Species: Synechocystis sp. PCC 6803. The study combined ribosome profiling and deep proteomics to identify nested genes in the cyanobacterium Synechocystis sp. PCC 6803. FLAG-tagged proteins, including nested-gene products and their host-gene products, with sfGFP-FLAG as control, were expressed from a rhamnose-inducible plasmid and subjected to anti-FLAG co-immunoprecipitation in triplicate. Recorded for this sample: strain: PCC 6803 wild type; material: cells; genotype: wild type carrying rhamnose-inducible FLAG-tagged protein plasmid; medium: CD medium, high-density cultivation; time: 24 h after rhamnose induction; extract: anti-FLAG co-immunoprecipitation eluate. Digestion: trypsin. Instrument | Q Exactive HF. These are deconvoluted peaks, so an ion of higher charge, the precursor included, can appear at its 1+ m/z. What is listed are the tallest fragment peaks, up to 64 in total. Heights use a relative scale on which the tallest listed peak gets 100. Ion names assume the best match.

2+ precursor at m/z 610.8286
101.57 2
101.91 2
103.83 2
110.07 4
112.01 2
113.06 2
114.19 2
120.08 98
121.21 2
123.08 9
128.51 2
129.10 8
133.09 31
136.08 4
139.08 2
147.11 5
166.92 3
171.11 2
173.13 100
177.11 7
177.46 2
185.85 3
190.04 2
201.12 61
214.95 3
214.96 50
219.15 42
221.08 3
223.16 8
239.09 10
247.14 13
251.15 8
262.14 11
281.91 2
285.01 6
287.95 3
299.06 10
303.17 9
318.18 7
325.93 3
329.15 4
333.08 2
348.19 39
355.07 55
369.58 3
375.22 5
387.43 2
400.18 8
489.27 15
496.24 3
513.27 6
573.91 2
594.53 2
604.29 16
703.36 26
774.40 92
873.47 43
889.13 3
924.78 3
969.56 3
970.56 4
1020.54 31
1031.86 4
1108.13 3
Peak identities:
147.11: y1 +K
262.14: y2 +D
375.22: y3 +I
489.27: y4 +N
604.29: y5 +D
703.36: y6 +V
774.40: y7 +A
873.47: y8 +V
1020.54: y9 +F
201.12: b2 +SL
348.19: b3 +F
129.10: y1-18
173.13: a2
171.11: int. VA
219.15: int. FV-28
247.14: int. FV
318.18: int. FVA
329.15: int. VDN
400.18: int. AVDN
120.08: F immonium
Best match: SLFVAVDNIDK
Estimated confidence: 0.99
Other candidates: none found
Mods: none; Calculated monoisotopic mass: 1219.6449 Da; Intensity explained: 68%; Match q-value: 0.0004; Protein match: Bicarbonate transport ATP-binding protein CmpC (cmpC, Q55462); Position in protein: 2-12; Species: Synechocystis sp.; Order taken from the database: S1-L2